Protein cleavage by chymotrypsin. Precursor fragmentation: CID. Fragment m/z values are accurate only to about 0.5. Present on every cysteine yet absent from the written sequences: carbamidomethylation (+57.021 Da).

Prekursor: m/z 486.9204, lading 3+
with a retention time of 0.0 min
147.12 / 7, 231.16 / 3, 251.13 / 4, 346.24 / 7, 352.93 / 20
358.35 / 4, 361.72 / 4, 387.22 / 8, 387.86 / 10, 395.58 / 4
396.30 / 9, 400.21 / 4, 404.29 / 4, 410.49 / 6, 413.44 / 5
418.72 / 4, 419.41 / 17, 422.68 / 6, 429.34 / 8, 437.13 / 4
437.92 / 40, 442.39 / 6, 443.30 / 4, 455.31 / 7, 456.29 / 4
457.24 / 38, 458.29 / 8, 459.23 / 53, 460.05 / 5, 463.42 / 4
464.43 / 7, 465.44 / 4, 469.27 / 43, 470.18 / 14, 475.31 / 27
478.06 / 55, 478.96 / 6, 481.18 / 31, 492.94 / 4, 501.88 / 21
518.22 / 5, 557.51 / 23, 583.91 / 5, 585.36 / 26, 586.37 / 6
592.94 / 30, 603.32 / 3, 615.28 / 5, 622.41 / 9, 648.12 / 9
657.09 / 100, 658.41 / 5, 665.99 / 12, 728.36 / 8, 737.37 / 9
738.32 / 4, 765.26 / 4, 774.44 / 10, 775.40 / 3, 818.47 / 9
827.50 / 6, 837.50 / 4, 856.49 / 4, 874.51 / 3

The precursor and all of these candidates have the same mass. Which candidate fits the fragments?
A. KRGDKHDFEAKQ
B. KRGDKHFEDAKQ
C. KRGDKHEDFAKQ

Candidate A. Ion matches (b and y): 18 for A, 14 for B and 14 for C.

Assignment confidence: 99%
Assignments: 147.12 = y1 | 346.24 = y3 | 475.31 = y4 | 622.41 = y5 | 737.37 = y6 | 874.51 = y7 | 437.92 = y7^2 | 501.88 = y8^2 | 665.99 = y11^2 | 457.24 = b4 | 585.36 = b5 | 361.72 = b6^2 | 837.50 = b7 | 419.41 = b7^2 | 557.51 = b9^2 | 592.94 = b10^2 | 657.09 = b11^2 | 352.93 = b6-18^2 | 648.12 = b11-18^2 | 481.18 = precursor-18^3 | 586.37 = b5 13C | 738.32 = y6 13C